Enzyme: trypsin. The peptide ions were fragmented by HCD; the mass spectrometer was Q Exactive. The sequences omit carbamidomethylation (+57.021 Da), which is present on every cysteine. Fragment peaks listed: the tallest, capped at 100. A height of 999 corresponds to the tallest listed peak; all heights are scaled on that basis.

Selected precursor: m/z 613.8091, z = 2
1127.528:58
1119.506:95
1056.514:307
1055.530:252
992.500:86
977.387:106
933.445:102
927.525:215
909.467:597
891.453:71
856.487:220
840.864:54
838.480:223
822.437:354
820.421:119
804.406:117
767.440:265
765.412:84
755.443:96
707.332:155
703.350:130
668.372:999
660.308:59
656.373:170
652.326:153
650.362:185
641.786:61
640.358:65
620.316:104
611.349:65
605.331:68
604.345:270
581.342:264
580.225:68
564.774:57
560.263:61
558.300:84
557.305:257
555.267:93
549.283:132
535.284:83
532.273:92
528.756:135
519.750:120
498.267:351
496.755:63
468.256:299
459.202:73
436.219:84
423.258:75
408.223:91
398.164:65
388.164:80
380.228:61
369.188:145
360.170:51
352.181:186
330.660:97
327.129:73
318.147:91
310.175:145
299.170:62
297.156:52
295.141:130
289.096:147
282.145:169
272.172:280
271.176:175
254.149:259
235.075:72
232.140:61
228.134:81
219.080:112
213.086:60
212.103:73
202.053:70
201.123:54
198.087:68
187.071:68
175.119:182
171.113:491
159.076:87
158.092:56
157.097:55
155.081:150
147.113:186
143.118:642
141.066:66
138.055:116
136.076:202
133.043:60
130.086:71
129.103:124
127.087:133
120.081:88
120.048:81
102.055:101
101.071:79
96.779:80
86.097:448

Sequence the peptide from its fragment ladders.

The precursor, m/z 613.8091 with charge state 2+, has neutral mass 1225.604 Da.

Beginning at water plus a proton (19.018), read the y ions from the C-terminus:
y1 147.113: +128.095 = K
y2 310.175: +163.062 = Y
y3 423.258: +113.083 = L/I
y5 652.326: +229.068 = a gap, perhaps D + N
y6 765.412: +113.086 = L/I
y7 822.437: +57.025 = G
y8 909.467: +87.030 = S
y9 1056.514: +147.047 = M(+15.99)
What remains between the final y ion and the whole peptide (MH+)? 170.10 = a gap, perhaps A + V, or G + L/I

b series, N-terminal end first, starting from the mass of a proton (1.007):
b2 171.113: +170.106 = a gap, perhaps A + V, or G + L/I
b3 318.147: +147.034 = M(+15.99)

These steps get as far as [170.106 Da]M[Oxidation]SGL[229.068 Da]LYK, leaving the gaps open. L = Leu or Ile.

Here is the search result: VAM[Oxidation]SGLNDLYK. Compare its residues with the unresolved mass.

Gap 170.106 -> VA (170.106)
Gap 229.068 -> ND (229.070)
Peptide mass: 1225.601 Da (calculated).

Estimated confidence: very high, 99%
Fragment assignments: immonium L/I (86.10); y1-H2O (129.10); y1-NH3 (130.09); immonium Y (136.08); a2 (143.12); y1 (147.11); b2 (171.11); b3-CH4SO (254.15); y2 (310.18); b3 (318.15); y3 (423.26); y9-CH4SO(2+) (496.76); y9-H2O(2+) (519.75); y9(2+) (528.76); y10-H2O(2+) (555.27); y5 (652.33); y6 (765.41); y7 (822.44); y8-H2O (891.45); y8 (909.47); y9-CH4SO (992.50); y9 (1056.51); y10 (1127.53)
Apparently also in the isolation window: AVGCAVGLPEPR/2 at m/z 613.32, with y1 (175.12); b3 (228.13); y2 (272.17); b4 (388.16); b5 (459.20); y4 (498.27); y5 (611.35); y6 (668.37); y7 (767.44); y8 (838.48); y10 (1055.53)